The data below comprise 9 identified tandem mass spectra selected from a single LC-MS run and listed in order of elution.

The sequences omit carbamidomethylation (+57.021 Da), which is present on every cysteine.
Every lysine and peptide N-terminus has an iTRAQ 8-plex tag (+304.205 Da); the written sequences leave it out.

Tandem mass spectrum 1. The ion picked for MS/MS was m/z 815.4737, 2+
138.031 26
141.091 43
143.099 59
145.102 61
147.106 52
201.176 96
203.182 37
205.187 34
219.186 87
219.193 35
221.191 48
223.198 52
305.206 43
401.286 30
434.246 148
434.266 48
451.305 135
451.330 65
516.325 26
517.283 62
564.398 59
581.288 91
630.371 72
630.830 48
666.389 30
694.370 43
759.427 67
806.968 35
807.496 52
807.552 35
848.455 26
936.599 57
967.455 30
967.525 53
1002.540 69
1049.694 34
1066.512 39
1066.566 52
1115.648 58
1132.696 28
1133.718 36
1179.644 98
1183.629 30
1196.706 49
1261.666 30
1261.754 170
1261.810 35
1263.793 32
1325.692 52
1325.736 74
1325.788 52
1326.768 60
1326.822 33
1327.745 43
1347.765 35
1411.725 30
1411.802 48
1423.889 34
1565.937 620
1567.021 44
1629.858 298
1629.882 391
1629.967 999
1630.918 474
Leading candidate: EM(ox)IESGVIK
Match confidence: 90%
Matched intensity: 13%; Cleavages seen: 6 of 8; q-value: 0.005
Labelled peaks:
138.031 26 "unassigned"
141.091 43 "unassigned"
143.099 59 "unassigned"
145.102 61 "unassigned"
147.106 52 "unassigned"
201.176 96 "unassigned"
203.182 37 "unassigned"
205.187 34 "unassigned"
219.186 87 "unassigned"
219.193 35 "unassigned"
221.191 48 "unassigned"
223.198 52 "unassigned"
305.206 43 "unassigned"
401.286 30 "unassigned"
434.246 148 "b1"
434.266 48 "unassigned"
451.305 135 "unassigned"
451.330 65 "unassigned"
516.325 26 "y7-H2O++"
517.283 62 "unassigned"
564.398 59 "y2"
581.288 91 "b2"
630.371 72 "b3-CH4SO"
630.830 48 "unassigned"
666.389 30 "a3"
694.370 43 "b3"
759.427 67 "unassigned"
806.968 35 "prec-NH3++"
807.496 52 "unassigned"
807.552 35 "unassigned"
848.455 26 "unassigned"
936.599 57 "unassigned"
967.455 30 "b6"
967.525 53 "unassigned"
1002.540 69 "b7-CH4SO"
1049.694 34 "unassigned"
1066.512 39 "b7"
1066.566 52 "unassigned"
1115.648 58 "unassigned"
1132.696 28 "unassigned"
1133.718 36 "unassigned"
1179.644 98 "b8"
1183.629 30 "unassigned"
1196.706 49 "y8"
1261.666 30 "unassigned"
1261.754 170 "unassigned"
1261.810 35 "unassigned"
1263.793 32 "unassigned"
1325.692 52 "unassigned"
1325.736 74 "unassigned"
1325.788 52 "unassigned"
1326.768 60 "unassigned"
1326.822 33 "unassigned"
1327.745 43 "unassigned"
1347.765 35 "unassigned"
1411.725 30 "unassigned"
1411.802 48 "unassigned"
1423.889 34 "unassigned"
1565.937 620 "unassigned"
1567.021 44 "unassigned"
1629.858 298 "unassigned"
1629.882 391 "unassigned"
1629.967 999 "unassigned"
1630.918 474 "unassigned"

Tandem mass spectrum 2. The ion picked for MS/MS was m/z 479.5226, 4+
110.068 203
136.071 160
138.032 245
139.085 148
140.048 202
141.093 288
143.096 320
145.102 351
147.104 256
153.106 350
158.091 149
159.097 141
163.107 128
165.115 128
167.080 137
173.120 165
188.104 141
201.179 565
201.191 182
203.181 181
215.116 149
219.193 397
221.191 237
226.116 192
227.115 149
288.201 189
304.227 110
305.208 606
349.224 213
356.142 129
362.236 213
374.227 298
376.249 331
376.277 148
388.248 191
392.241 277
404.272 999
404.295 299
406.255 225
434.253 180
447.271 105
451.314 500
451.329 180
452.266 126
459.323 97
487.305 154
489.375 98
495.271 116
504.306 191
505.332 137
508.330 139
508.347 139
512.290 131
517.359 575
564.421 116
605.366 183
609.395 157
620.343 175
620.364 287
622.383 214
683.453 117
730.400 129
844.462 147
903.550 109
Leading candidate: TVDVGAPQLSMHSIR
Match confidence: 90%
Matched intensity: 10%; Cleavages seen: 6 of 14; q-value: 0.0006
Labelled peaks:
110.068 203 "unassigned"
136.071 160 "unassigned"
138.032 245 "unassigned"
139.085 148 "unassigned"
140.048 202 "unassigned"
141.093 288 "unassigned"
143.096 320 "unassigned"
145.102 351 "unassigned"
147.104 256 "unassigned"
153.106 350 "unassigned"
158.091 149 "y1-NH3"
159.097 141 "unassigned"
163.107 128 "unassigned"
165.115 128 "unassigned"
167.080 137 "unassigned"
173.120 165 "unassigned"
188.104 141 "unassigned"
201.179 565 "unassigned"
201.191 182 "unassigned"
203.181 181 "unassigned"
215.116 149 "y5+++"
219.193 397 "unassigned"
221.191 237 "unassigned"
226.116 192 "unassigned"
227.115 149 "unassigned"
288.201 189 "y2"
304.227 110 "unassigned"
305.208 606 "unassigned"
349.224 213 "unassigned"
356.142 129 "unassigned"
362.236 213 "unassigned"
374.227 298 "unassigned"
376.249 331 "unassigned"
376.277 148 "unassigned"
388.248 191 "unassigned"
392.241 277 "unassigned"
404.272 999 "unassigned"
404.295 299 "unassigned"
406.255 225 "b1"
434.253 180 "unassigned"
447.271 105 "unassigned"
451.314 500 "unassigned"
451.329 180 "unassigned"
452.266 126 "unassigned"
459.323 97 "unassigned"
487.305 154 "unassigned"
489.375 98 "unassigned"
495.271 116 "y4-NH3"
504.306 191 "unassigned"
505.332 137 "b2"
508.330 139 "unassigned"
508.347 139 "unassigned"
512.290 131 "y4"
517.359 575 "unassigned"
564.421 116 "unassigned"
605.366 183 "unassigned"
609.395 157 "unassigned"
620.343 175 "unassigned"
620.364 287 "b3"
622.383 214 "unassigned"
683.453 117 "unassigned"
730.400 129 "unassigned"
844.462 147 "unassigned"
903.550 109 "unassigned"

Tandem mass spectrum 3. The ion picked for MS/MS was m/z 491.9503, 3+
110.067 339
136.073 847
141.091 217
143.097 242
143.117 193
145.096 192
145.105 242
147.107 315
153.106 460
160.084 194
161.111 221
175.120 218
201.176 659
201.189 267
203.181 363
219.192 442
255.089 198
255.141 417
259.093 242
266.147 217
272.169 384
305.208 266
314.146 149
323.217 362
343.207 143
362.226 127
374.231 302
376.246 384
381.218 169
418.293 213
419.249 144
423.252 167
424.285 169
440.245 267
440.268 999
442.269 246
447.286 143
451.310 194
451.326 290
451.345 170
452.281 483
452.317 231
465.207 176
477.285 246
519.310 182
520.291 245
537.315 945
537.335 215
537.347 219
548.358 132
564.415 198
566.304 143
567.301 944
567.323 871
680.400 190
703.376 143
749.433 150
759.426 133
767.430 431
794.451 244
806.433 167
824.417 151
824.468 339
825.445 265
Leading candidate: FDLSGIPPAPR
Match confidence: 99%
Matched intensity: 31%; Cleavages seen: 9 of 10; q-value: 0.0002
Labelled peaks:
110.067 339 "unassigned"
136.073 847 "unassigned"
141.091 217 "unassigned"
143.097 242 "unassigned"
143.117 193 "unassigned"
145.096 192 "unassigned"
145.105 242 "unassigned"
147.107 315 "unassigned"
153.106 460 "unassigned"
160.084 194 "unassigned"
161.111 221 "unassigned"
175.120 218 "y1"
201.176 659 "unassigned"
201.189 267 "unassigned"
203.181 363 "unassigned"
219.192 442 "unassigned"
255.089 198 "unassigned"
255.141 417 "y2-NH3"
259.093 242 "unassigned"
266.147 217 "unassigned"
272.169 384 "y2"
305.208 266 "unassigned"
314.146 149 "unassigned"
323.217 362 "unassigned"
343.207 143 "y3"
362.226 127 "unassigned"
374.231 302 "unassigned"
376.246 384 "unassigned"
381.218 169 "unassigned"
418.293 213 "unassigned"
419.249 144 "unassigned"
423.252 167 "unassigned"
424.285 169 "a1"
440.245 267 "unassigned"
440.268 999 "y4"
442.269 246 "unassigned"
447.286 143 "unassigned"
451.310 194 "unassigned"
451.326 290 "unassigned"
451.345 170 "unassigned"
452.281 483 "b1"
452.317 231 "unassigned"
465.207 176 "unassigned"
477.285 246 "unassigned"
519.310 182 "unassigned"
520.291 245 "y5-NH3"
537.315 945 "y5"
537.335 215 "unassigned"
537.347 219 "unassigned"
548.358 132 "unassigned"
564.415 198 "unassigned"
566.304 143 "unassigned"
567.301 944 "b2"
567.323 871 "unassigned"
680.400 190 "b3"
703.376 143 "unassigned"
749.433 150 "unassigned"
759.426 133 "unassigned"
767.430 431 "b4"
794.451 244 "y8"
806.433 167 "b5-H2O"
824.417 151 "unassigned"
824.468 339 "unassigned"
825.445 265 "unassigned"

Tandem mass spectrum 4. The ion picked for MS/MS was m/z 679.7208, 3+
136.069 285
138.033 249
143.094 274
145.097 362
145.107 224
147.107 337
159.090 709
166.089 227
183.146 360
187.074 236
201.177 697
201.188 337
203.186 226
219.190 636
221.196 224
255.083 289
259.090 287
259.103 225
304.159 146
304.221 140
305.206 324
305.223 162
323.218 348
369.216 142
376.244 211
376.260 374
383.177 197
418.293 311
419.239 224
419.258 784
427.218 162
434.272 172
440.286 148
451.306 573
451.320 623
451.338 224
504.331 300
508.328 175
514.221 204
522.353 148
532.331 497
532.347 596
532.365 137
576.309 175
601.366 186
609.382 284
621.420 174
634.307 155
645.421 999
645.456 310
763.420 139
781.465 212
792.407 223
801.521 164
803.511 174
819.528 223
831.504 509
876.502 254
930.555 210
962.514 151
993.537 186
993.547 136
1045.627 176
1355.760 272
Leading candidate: NILWVNPDCGLK
Match confidence: 99%
Matched intensity: 28%; Cleavages seen: 9 of 11; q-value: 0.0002
Labelled peaks:
136.069 285 "unassigned"
138.033 249 "unassigned"
143.094 274 "unassigned"
145.097 362 "unassigned"
145.107 224 "unassigned"
147.107 337 "unassigned"
159.090 709 "immonium W"
166.089 227 "unassigned"
183.146 360 "unassigned"
187.074 236 "unassigned"
201.177 697 "unassigned"
201.188 337 "unassigned"
203.186 226 "unassigned"
219.190 636 "unassigned"
221.196 224 "unassigned"
255.083 289 "unassigned"
259.090 287 "unassigned"
259.103 225 "unassigned"
304.159 146 "unassigned"
304.221 140 "unassigned"
305.206 324 "unassigned"
305.223 162 "unassigned"
323.218 348 "unassigned"
369.216 142 "unassigned"
376.244 211 "unassigned"
376.260 374 "unassigned"
383.177 197 "unassigned"
418.293 311 "unassigned"
419.239 224 "unassigned"
419.258 784 "b1"
427.218 162 "unassigned"
434.272 172 "unassigned"
440.286 148 "unassigned"
451.306 573 "unassigned"
451.320 623 "y1"
451.338 224 "unassigned"
504.331 300 "unassigned"
508.328 175 "unassigned"
514.221 204 "unassigned"
522.353 148 "unassigned"
532.331 497 "unassigned"
532.347 596 "b2"
532.365 137 "unassigned"
576.309 175 "unassigned"
601.366 186 "unassigned"
609.382 284 "unassigned"
621.420 174 "y3"
634.307 155 "unassigned"
645.421 999 "b3"
645.456 310 "unassigned"
763.420 139 "unassigned"
781.465 212 "y4"
792.407 223 "unassigned"
801.521 164 "unassigned"
803.511 174 "a4"
819.528 223 "unassigned"
831.504 509 "b4"
876.502 254 "unassigned"
930.555 210 "b5"
962.514 151 "unassigned"
993.537 186 "y6"
993.547 136 "unassigned"
1045.627 176 "unassigned"
1355.760 272 "unassigned"

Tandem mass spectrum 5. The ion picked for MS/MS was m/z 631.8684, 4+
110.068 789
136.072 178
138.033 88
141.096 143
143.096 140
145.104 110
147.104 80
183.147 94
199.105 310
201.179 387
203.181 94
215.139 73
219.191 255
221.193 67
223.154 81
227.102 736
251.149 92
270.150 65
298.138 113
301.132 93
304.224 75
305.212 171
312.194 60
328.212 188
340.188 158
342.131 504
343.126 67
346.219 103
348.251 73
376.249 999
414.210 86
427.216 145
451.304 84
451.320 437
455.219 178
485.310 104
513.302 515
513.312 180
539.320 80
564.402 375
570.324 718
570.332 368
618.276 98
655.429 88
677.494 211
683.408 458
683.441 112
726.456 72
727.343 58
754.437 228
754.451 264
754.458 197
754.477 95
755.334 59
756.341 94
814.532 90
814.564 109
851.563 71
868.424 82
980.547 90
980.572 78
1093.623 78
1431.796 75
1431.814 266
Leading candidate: AHGLAPEIPEDLYHLIK
Match confidence: 99%
Matched intensity: 41%; Cleavages seen: 11 of 16; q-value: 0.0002
Labelled peaks:
110.068 789 "unassigned"
136.072 178 "unassigned"
138.033 88 "unassigned"
141.096 143 "unassigned"
143.096 140 "unassigned"
145.104 110 "unassigned"
147.104 80 "unassigned"
183.147 94 "unassigned"
199.105 310 "unassigned"
201.179 387 "unassigned"
203.181 94 "unassigned"
215.139 73 "unassigned"
219.191 255 "unassigned"
221.193 67 "unassigned"
223.154 81 "unassigned"
227.102 736 "unassigned"
251.149 92 "unassigned"
270.150 65 "unassigned"
298.138 113 "int APE"
301.132 93 "unassigned"
304.224 75 "unassigned"
305.212 171 "cleaved tag"
312.194 60 "unassigned"
328.212 188 "unassigned"
340.188 158 "int PEI"
342.131 504 "int PED"
343.126 67 "unassigned"
346.219 103 "unassigned"
348.251 73 "a1"
376.249 999 "b1"
414.210 86 "unassigned"
427.216 145 "unassigned"
451.304 84 "unassigned"
451.320 437 "y1"
455.219 178 "unassigned"
485.310 104 "a2"
513.302 515 "unassigned"
513.312 180 "b2"
539.320 80 "unassigned"
564.402 375 "y2"
570.324 718 "unassigned"
570.332 368 "b3"
618.276 98 "int PEDLY"
655.429 88 "unassigned"
677.494 211 "y3"
683.408 458 "b4"
683.441 112 "unassigned"
726.456 72 "a5"
727.343 58 "unassigned"
754.437 228 "unassigned"
754.451 264 "b5"
754.458 197 "unassigned"
754.477 95 "unassigned"
755.334 59 "int PEDLYH"
756.341 94 "unassigned"
814.532 90 "y4"
814.564 109 "unassigned"
851.563 71 "unassigned"
868.424 82 "unassigned"
980.547 90 "b7"
980.572 78 "unassigned"
1093.623 78 "b8"
1431.796 75 "unassigned"
1431.814 266 "y9"

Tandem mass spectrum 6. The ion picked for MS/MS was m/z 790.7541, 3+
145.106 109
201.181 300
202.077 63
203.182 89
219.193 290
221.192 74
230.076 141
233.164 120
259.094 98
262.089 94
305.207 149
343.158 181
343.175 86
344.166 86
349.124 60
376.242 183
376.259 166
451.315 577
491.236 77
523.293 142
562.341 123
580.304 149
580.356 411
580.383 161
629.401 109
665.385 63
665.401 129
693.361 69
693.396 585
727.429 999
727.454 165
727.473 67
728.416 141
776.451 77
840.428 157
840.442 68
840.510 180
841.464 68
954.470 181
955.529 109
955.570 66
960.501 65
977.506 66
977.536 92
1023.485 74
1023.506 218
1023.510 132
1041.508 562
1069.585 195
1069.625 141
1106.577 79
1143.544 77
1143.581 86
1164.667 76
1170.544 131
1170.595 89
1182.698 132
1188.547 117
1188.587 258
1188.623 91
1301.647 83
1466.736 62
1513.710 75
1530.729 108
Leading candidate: AM(ox)GIM(ox)NSFINDIFEK
Match confidence: 99%
Matched intensity: 55%; Cleavages seen: 13 of 14; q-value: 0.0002
Labelled peaks:
145.106 109 "unassigned"
201.181 300 "unassigned"
202.077 63 "unassigned"
203.182 89 "unassigned"
219.193 290 "unassigned"
221.192 74 "unassigned"
230.076 141 "int ND"
233.164 120 "unassigned"
259.094 98 "unassigned"
262.089 94 "unassigned"
305.207 149 "unassigned"
343.158 181 "unassigned"
343.175 86 "unassigned"
344.166 86 "unassigned"
349.124 60 "unassigned"
376.242 183 "unassigned"
376.259 166 "unassigned"
451.315 577 "y1"
491.236 77 "unassigned"
523.293 142 "b2"
562.341 123 "y2-H2O"
580.304 149 "b3"
580.356 411 "y2"
580.383 161 "unassigned"
629.401 109 "unassigned"
665.385 63 "unassigned"
665.401 129 "a4"
693.361 69 "unassigned"
693.396 585 "b4"
727.429 999 "y3"
727.454 165 "unassigned"
727.473 67 "unassigned"
728.416 141 "unassigned"
776.451 77 "unassigned"
840.428 157 "b5"
840.442 68 "unassigned"
840.510 180 "y4"
841.464 68 "unassigned"
954.470 181 "b6"
955.529 109 "y5"
955.570 66 "unassigned"
960.501 65 "unassigned"
977.506 66 "b7-CH4SO"
977.536 92 "unassigned"
1023.485 74 "b7-H2O"
1023.506 218 "unassigned"
1023.510 132 "unassigned"
1041.508 562 "b7"
1069.585 195 "y6"
1069.625 141 "unassigned"
1106.577 79 "unassigned"
1143.544 77 "unassigned"
1143.581 86 "unassigned"
1164.667 76 "y7-H2O"
1170.544 131 "b8-H2O"
1170.595 89 "unassigned"
1182.698 132 "unassigned"
1188.547 117 "unassigned"
1188.587 258 "b8"
1188.623 91 "unassigned"
1301.647 83 "b9"
1466.736 62 "b11-CH4SO"
1513.710 75 "b11-NH3"
1530.729 108 "b11"

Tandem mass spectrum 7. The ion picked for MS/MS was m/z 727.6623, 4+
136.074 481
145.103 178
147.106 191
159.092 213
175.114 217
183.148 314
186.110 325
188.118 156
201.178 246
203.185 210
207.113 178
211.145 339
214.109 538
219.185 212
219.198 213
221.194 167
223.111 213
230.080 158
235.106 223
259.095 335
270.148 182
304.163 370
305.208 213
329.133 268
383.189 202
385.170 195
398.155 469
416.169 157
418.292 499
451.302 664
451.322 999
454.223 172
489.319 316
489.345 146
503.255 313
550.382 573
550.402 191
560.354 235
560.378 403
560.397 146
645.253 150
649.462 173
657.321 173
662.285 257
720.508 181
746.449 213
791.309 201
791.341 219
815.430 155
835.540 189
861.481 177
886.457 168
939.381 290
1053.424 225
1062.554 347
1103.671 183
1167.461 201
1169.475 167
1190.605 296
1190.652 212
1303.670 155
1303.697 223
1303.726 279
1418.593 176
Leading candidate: IAAWNSDQLPIYEPGLDAVVK
Match confidence: 90%
Matched intensity: 29%; Cleavages seen: 9 of 20; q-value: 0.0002; Organism: Arachis hypogaea
Labelled peaks:
136.074 481 "immonium Y"
145.103 178 "unassigned"
147.106 191 "unassigned"
159.092 213 "immonium W"
175.114 217 "unassigned"
183.148 314 "unassigned"
186.110 325 "unassigned"
188.118 156 "unassigned"
201.178 246 "unassigned"
203.185 210 "unassigned"
207.113 178 "unassigned"
211.145 339 "unassigned"
214.109 538 "unassigned"
219.185 212 "unassigned"
219.198 213 "unassigned"
221.194 167 "unassigned"
223.111 213 "unassigned"
230.080 158 "unassigned"
235.106 223 "unassigned"
259.095 335 "unassigned"
270.148 182 "unassigned"
304.163 370 "unassigned"
305.208 213 "unassigned"
329.133 268 "unassigned"
383.189 202 "unassigned"
385.170 195 "unassigned"
398.155 469 "unassigned"
416.169 157 "unassigned"
418.292 499 "b1"
451.302 664 "unassigned"
451.322 999 "y1"
454.223 172 "unassigned"
489.319 316 "unassigned"
489.345 146 "unassigned"
503.255 313 "int PIYE"
550.382 573 "y2"
550.402 191 "unassigned"
560.354 235 "unassigned"
560.378 403 "b3"
560.397 146 "unassigned"
645.253 150 "unassigned"
649.462 173 "y3"
657.321 173 "int PIYEPG"
662.285 257 "unassigned"
720.508 181 "unassigned"
746.449 213 "b4"
791.309 201 "unassigned"
791.341 219 "unassigned"
815.430 155 "unassigned"
835.540 189 "unassigned"
861.481 177 "unassigned"
886.457 168 "unassigned"
939.381 290 "unassigned"
1053.424 225 "unassigned"
1062.554 347 "b7"
1103.671 183 "unassigned"
1167.461 201 "unassigned"
1169.475 167 "unassigned"
1190.605 296 "b8"
1190.652 212 "unassigned"
1303.670 155 "unassigned"
1303.697 223 "b9"
1303.726 279 "unassigned"
1418.593 176 "unassigned"

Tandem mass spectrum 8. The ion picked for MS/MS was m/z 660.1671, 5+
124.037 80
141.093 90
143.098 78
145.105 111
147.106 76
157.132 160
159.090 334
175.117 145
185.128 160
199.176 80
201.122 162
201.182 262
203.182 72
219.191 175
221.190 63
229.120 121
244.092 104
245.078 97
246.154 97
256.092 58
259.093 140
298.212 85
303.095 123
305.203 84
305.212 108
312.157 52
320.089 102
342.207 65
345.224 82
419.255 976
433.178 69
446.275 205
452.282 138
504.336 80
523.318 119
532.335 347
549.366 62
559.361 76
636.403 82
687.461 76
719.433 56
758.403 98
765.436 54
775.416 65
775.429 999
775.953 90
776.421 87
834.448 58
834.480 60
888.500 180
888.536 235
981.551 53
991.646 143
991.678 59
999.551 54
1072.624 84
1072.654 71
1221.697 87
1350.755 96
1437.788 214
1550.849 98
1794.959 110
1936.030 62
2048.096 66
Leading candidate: NLQDIIAILGM(ox)DELSEDDKLTVAR
Match confidence: 99%
Matched intensity: 60%; Cleavages seen: 16 of 23; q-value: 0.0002
Labelled peaks:
124.037 80 "unassigned"
141.093 90 "unassigned"
143.098 78 "unassigned"
145.105 111 "unassigned"
147.106 76 "unassigned"
157.132 160 "int IA-CO"
159.090 334 "unassigned"
175.117 145 "y1"
185.128 160 "int IA"
199.176 80 "unassigned"
201.122 162 "int LS"
201.182 262 "unassigned"
203.182 72 "unassigned"
219.191 175 "unassigned"
221.190 63 "unassigned"
229.120 121 "int DI"
244.092 104 "int QD"
245.078 97 "int DE"
246.154 97 "y2"
256.092 58 "unassigned"
259.093 140 "unassigned"
298.212 85 "int IIA"
303.095 123 "unassigned"
305.203 84 "unassigned"
305.212 108 "cleaved tag"
312.157 52 "unassigned"
320.089 102 "int GM(ox)D"
342.207 65 "unassigned"
345.224 82 "y3"
419.255 976 "b1"
433.178 69 "unassigned"
446.275 205 "y4"
452.282 138 "unassigned"
504.336 80 "a2"
523.318 119 "unassigned"
532.335 347 "b2"
549.366 62 "unassigned"
559.361 76 "y5"
636.403 82 "unassigned"
687.461 76 "unassigned"
719.433 56 "unassigned"
758.403 98 "b4-NH3"
765.436 54 "unassigned"
775.416 65 "unassigned"
775.429 999 "b4"
775.953 90 "y11++"
776.421 87 "unassigned"
834.448 58 "unassigned"
834.480 60 "unassigned"
888.500 180 "b5"
888.536 235 "unassigned"
981.551 53 "unassigned"
991.646 143 "y6"
991.678 59 "unassigned"
999.551 54 "unassigned"
1072.624 84 "b7"
1072.654 71 "unassigned"
1221.697 87 "y8"
1350.755 96 "y9"
1437.788 214 "y10"
1550.849 98 "y11"
1794.959 110 "y13"
1936.030 62 "unassigned"
2048.096 66 "unassigned"

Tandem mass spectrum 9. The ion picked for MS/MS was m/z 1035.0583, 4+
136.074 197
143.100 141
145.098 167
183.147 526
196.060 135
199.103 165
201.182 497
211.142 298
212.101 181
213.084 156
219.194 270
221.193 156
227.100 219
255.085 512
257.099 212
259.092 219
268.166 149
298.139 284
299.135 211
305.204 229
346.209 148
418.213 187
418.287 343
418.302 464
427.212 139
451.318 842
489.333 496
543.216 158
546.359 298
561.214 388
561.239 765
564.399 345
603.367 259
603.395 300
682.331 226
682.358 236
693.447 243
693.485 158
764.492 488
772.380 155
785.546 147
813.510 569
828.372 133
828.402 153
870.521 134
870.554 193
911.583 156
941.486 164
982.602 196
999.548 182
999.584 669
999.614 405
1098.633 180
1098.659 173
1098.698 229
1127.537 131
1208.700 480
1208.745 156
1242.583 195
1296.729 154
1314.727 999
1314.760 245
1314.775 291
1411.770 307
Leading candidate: IAGGPLGEVTDPLYPGGSFDPLGLADDPEAFAELK
Match confidence: 90%
Matched intensity: 44%; Cleavages seen: 16 of 34; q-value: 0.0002; Organism: Arachis hypogaea
Labelled peaks:
136.074 197 "immonium Y"
143.100 141 "unassigned"
145.098 167 "unassigned"
183.147 526 "unassigned"
196.060 135 "unassigned"
199.103 165 "unassigned"
201.182 497 "unassigned"
211.142 298 "unassigned"
212.101 181 "unassigned"
213.084 156 "unassigned"
219.194 270 "unassigned"
221.193 156 "unassigned"
227.100 219 "unassigned"
255.085 512 "unassigned"
257.099 212 "unassigned"
259.092 219 "unassigned"
268.166 149 "int GPL"
298.139 284 "int PEA"
299.135 211 "int PGGS"
305.204 229 "unassigned"
346.209 148 "unassigned"
418.213 187 "unassigned"
418.287 343 "unassigned"
418.302 464 "b1"
427.212 139 "unassigned"
451.318 842 "y1"
489.333 496 "b2"
543.216 158 "unassigned"
546.359 298 "b3"
561.214 388 "unassigned"
561.239 765 "unassigned"
564.399 345 "y2"
603.367 259 "b4"
603.395 300 "unassigned"
682.331 226 "unassigned"
682.358 236 "unassigned"
693.447 243 "y3"
693.485 158 "unassigned"
764.492 488 "y4"
772.380 155 "unassigned"
785.546 147 "unassigned"
813.510 569 "b6"
828.372 133 "unassigned"
828.402 153 "unassigned"
870.521 134 "b7"
870.554 193 "unassigned"
911.583 156 "unassigned"
941.486 164 "unassigned"
982.602 196 "y6"
999.548 182 "unassigned"
999.584 669 "b8"
999.614 405 "unassigned"
1098.633 180 "unassigned"
1098.659 173 "b9"
1098.698 229 "unassigned"
1127.537 131 "unassigned"
1208.700 480 "y8"
1208.745 156 "unassigned"
1242.583 195 "unassigned"
1296.729 154 "b11-H2O"
1314.727 999 "b11"
1314.760 245 "unassigned"
1314.775 291 "unassigned"
1411.770 307 "b12"

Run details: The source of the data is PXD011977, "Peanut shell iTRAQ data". The sample comes from Arachis hypogaea. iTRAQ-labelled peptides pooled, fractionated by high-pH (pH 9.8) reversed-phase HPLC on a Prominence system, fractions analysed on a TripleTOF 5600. Sample conditions: run type: fraction series; material: shell; extract: high-pH reversed-phase peptide fraction; itraq channels: mixed treatment conditions. Proteolysis was carried out with trypsin. Instrument for these spectra: TripleTOF 5600.